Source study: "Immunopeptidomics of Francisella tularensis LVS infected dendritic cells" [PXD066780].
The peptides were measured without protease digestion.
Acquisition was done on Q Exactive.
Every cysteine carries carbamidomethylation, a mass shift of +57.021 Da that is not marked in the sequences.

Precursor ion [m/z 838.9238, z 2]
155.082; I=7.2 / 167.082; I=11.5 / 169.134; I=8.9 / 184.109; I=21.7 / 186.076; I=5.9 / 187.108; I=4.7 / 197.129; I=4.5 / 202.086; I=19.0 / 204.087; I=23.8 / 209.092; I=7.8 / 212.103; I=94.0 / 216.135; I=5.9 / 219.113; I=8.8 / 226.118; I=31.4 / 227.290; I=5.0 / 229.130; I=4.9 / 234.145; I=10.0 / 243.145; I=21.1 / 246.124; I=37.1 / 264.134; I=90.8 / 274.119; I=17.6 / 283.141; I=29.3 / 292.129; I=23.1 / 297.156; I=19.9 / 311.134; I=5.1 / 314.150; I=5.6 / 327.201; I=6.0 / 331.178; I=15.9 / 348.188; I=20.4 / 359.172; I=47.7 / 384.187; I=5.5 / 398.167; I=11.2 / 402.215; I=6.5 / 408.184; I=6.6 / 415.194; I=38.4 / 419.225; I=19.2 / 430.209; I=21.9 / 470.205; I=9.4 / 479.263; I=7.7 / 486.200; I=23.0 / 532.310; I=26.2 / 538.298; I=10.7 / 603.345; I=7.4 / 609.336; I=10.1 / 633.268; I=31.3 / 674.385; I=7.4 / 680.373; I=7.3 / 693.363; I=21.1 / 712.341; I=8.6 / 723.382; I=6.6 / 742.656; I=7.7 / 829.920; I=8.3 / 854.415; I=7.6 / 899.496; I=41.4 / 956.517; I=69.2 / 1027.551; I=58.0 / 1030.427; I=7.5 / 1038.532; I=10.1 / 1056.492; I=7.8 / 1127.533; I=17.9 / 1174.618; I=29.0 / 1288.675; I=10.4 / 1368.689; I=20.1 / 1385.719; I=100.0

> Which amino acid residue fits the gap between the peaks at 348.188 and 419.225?
The gap equals 71.037 and corresponds to alanine (A), which has a residue mass of 71.037.

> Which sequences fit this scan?
#1 QYPNFAGPQAALANKS (confidence 0.99)

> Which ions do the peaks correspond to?
155.082 -> int. GP, 184.109 -> int. PN-28, 212.103 -> int. PN, 216.135 -> y2-18, 219.113 -> int. FA, 226.118 -> int. PQ, 234.145 -> y2, 243.145 -> int. NK, 264.134 -> a2, 274.119 -> b2-18, 283.141 -> int. GPQ, 292.129 -> b2, 297.156 -> int. PQA, 327.201 -> int. AALA, 348.188 -> y3, 359.172 -> int. PNF, 419.225 -> y4, 430.209 -> int. PNFA, 486.200 -> b4-17, 532.310 -> y5, 603.345 -> y6, 633.268 -> b5-17, 674.385 -> y7, 693.363 -> y14^2, 829.920 -> precursor-18^2, 899.496 -> y9, 956.517 -> y10, 1027.551 -> y11, 1056.492 -> b10-18, 1127.533 -> b11-18, 1174.618 -> y12, 1288.675 -> y13, 1368.689 -> y14-17, 1385.719 -> y14

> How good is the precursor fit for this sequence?
The theoretical value, m/z 838.9232, yields a relative error of +0.7 ppm.

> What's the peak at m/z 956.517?
m/z 956.517, ion y10, the last 10 residues (GPQAALANKS), charge 1+.